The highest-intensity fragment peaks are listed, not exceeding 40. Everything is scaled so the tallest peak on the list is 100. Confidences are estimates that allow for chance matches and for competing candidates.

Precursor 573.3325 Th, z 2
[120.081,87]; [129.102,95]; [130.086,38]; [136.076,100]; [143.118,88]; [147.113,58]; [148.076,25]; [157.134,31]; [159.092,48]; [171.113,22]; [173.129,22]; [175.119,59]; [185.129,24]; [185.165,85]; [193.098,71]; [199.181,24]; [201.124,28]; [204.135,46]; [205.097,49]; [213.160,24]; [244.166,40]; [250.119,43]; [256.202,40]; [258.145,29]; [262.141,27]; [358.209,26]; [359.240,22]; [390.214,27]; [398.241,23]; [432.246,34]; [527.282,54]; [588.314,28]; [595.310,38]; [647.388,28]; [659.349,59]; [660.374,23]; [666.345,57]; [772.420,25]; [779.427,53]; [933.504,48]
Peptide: LVGPYDLLAGK
ID confidence: 90%
Other contenders: none close
Modifications: none | Theoretical neutral mass: 1144.6492 Da | Error: +1.1 ppm | Share of listed intensity explained: 34% | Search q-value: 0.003 | Protein match: Histone PARylation factor 1 (HPF1, A0A9L0RUK7) | Species: Equus caballus | Neutral mass: 1144.650 Da
Peak annotations: 136.076 = immonium Y, 129.102 = y_1-H2O, 185.165 = a_2, 147.113 = y_1, 779.427 = y_7, 933.504 = y_9, 204.135 = y_2, 130.086 = y_1-NH3, 258.145 = y_3-NH3, 390.214 = y_7++, 213.160 = b_2

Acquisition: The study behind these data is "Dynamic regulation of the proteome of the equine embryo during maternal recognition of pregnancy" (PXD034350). Organism: Equus caballus. The study examines how the proteome and transcriptome of the equine embryo change during maternal recognition of pregnancy. Embryos were collected by uterine flushing from mares on days 10 to 13 after ovulation, and proteins were compared mainly between small (≤5 mm) and large (≥7 mm) embryos. The sample: material: embryo (conceptus). Proteins were proteolysed with trypsin. MS instrument: Q Exactive HF | fragmentation: HCD.